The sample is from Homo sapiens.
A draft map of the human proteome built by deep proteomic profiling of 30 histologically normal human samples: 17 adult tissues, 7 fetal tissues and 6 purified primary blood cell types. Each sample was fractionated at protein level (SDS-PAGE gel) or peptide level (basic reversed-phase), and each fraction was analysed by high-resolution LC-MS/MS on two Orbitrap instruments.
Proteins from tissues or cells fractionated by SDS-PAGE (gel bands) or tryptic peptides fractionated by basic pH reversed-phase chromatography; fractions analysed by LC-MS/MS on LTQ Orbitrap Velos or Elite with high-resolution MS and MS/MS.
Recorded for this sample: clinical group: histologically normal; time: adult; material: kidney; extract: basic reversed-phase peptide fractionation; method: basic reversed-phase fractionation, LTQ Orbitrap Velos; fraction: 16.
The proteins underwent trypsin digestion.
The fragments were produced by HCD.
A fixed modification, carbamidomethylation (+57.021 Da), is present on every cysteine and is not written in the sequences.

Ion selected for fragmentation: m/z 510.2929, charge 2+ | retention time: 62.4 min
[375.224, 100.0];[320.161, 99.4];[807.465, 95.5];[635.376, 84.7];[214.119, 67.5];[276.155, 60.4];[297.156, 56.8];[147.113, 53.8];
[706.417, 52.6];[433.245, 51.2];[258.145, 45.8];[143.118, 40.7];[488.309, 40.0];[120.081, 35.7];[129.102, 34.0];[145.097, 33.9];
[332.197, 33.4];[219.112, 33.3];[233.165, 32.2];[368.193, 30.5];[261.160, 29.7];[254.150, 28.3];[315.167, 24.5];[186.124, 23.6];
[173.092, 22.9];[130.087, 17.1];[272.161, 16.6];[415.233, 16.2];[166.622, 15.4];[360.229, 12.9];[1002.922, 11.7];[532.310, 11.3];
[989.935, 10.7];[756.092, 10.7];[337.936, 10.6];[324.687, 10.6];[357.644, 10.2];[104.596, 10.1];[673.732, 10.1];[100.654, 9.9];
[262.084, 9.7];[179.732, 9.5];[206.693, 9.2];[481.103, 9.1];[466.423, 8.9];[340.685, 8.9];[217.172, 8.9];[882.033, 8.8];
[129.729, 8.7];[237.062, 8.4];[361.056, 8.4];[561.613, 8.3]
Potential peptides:
1. (ac)-GITAFIVEK	0.99
Modifications: acetylation on the N-terminus
Molecular formula: C48H78N10O14
Calculated monoisotopic mass: 1018.5699 Da
Precursor mass error: +1.3 ppm
Cleavages seen: 7 of 8
Protein: Isovaleryl-CoA dehydrogenase, mitochondrial (IVD, P26440)
Location: 224-232
Fragment assignments: {"Imm-F": 120.081, "y1-H2O": 129.102, "y1-NH3": 130.087, "y1": 147.113, "y2-H2O": 258.145, "y2": 276.155, "internal-TAF": 320.161, "internal-AFI": 332.197, "internal-FIV": 360.229, "y3": 375.224, "internal-ITAF": 433.245, "y4": 488.309, "y5": 635.376, "y6": 706.417, "y7": 807.465}